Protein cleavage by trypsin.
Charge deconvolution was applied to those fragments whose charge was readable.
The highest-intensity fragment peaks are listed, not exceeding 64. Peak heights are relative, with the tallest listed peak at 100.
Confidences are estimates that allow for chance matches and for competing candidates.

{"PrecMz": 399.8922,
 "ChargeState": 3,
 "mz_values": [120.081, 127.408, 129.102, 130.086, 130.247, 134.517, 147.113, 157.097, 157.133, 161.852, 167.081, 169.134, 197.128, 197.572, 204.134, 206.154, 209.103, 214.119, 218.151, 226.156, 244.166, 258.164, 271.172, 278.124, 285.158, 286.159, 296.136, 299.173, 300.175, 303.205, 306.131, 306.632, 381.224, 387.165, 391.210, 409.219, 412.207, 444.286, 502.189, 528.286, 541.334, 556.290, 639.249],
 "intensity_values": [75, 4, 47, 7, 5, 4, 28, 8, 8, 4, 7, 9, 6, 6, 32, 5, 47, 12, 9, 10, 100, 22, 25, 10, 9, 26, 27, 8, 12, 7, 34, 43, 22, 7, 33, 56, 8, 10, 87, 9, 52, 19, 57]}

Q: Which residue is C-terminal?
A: Lysine, K.

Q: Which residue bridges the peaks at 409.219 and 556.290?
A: The two peaks differ by 147.071; this matches phenylalanine (F), residue mass 147.068.

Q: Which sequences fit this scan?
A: HASIFTPSLPK
Match confidence: 99%

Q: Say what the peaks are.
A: 120.081 Imm-F, 129.102 y(1)-18, 130.086 y(1)-17, 147.113 y(1), 209.103 b(2), 226.156 y(2)-18, 244.166 y(2), 271.172 y(5)(2+), 278.124 b(3)-18, 296.136 b(3), 381.224 a(4), 391.210 b(4)-18, 409.219 b(4), 412.207 b(8)-18(2+), 444.286 y(4), 541.334 y(5), 556.290 b(5)

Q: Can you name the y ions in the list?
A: y1, y2, y4 and y5.

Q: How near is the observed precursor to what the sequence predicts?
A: Since the calculated m/z is 399.8924, the error works out to -0.5 ppm.

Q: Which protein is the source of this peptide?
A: Protein anon-37Cs-like isoform X1 (LOC113508941, A0A7E5X3Y2, Trichoplusia ni), residues 283 to 293.

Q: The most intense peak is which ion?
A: The ion y(2) gives the peak at m/z 244.166; it corresponds to the last 2 residues (PK), charge 1+.